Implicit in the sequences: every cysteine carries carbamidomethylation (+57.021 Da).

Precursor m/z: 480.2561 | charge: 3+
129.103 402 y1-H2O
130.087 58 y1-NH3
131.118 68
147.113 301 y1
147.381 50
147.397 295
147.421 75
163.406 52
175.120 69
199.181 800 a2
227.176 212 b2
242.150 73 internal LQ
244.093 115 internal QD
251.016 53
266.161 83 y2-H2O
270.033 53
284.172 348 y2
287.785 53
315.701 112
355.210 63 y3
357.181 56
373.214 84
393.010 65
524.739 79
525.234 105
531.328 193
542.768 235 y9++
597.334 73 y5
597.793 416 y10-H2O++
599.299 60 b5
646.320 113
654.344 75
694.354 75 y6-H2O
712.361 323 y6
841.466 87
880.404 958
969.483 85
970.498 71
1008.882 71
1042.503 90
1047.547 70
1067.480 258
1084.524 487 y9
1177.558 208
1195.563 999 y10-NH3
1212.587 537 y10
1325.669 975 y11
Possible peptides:
#1 ILQDEKDELAHK [secure]
Chemical formula: C62H103N17O22
Bond coverage: 9 of 11
Protein match: Protein lava lamp-like (LOC113508037, A0A7E5X0V2)
Species: Trichoplusia ni
Neutral mass: 1437.746 Da
Order taken from the database: D4-E5, E8-L9

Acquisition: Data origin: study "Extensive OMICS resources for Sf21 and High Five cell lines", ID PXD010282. The study covers Spodoptera frugiperda and Trichoplusia ni. Experimental condition: strain: High Five; material: cells; extract: tryptic peptides, high pH reversed-phase prefractionated; method: MaxQuant Andromeda peak list, HCD FTMS. For digestion, trypsin was used. Fragment m/z values are singly charged equivalents where a charge could be assigned, and as recorded otherwise.